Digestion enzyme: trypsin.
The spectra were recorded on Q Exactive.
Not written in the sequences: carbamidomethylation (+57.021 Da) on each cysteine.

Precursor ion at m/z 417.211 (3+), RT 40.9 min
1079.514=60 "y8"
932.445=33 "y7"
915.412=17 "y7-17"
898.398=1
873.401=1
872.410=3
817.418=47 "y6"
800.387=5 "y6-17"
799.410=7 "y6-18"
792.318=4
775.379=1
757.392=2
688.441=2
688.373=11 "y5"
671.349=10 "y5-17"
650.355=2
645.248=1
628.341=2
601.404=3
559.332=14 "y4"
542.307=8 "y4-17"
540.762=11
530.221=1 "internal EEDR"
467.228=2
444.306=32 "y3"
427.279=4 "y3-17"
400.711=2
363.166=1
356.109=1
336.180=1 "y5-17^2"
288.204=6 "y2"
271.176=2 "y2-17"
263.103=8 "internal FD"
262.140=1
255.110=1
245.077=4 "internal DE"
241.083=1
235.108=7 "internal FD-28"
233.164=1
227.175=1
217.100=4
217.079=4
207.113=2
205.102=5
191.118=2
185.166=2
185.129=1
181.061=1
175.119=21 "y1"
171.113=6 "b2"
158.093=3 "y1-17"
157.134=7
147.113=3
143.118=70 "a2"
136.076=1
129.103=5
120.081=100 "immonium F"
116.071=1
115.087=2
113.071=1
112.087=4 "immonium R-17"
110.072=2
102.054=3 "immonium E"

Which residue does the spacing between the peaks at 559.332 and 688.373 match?
The gap amounts to 129.041; the matching residue is glutamate (E) at residue mass 129.043.

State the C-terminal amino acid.
The residue is arginine (R).

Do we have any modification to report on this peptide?
No modification to report.

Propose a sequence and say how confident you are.
GLFDEEDRLR (99%)